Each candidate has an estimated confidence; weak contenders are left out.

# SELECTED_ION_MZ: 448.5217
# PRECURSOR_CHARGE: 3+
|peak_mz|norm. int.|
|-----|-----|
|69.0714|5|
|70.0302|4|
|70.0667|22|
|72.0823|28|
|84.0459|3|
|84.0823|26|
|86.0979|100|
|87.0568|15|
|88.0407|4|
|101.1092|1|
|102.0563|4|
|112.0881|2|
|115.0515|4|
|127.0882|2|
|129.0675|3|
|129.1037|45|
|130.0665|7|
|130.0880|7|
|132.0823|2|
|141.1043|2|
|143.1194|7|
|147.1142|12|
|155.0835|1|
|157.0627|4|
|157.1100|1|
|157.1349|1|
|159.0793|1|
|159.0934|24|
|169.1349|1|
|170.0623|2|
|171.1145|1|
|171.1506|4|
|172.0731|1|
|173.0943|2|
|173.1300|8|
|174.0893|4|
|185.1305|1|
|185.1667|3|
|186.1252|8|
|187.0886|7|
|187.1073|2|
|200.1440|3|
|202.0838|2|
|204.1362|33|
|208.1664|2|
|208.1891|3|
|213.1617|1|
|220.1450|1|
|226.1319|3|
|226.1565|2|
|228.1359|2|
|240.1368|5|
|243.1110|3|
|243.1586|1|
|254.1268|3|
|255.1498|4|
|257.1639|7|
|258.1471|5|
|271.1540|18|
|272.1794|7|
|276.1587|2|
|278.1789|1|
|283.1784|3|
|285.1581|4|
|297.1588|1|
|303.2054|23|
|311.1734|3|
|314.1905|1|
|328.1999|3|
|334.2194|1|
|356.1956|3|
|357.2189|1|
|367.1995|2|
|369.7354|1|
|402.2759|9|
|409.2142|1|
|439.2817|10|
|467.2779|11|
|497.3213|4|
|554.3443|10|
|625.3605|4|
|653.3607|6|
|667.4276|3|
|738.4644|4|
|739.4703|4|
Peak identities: none made
Plausible peptides: no reliable match
Measured neutral mass: 1342.543 Da

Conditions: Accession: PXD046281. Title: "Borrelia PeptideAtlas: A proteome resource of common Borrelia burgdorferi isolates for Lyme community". This sample is of Borreliella burgdorferi origin.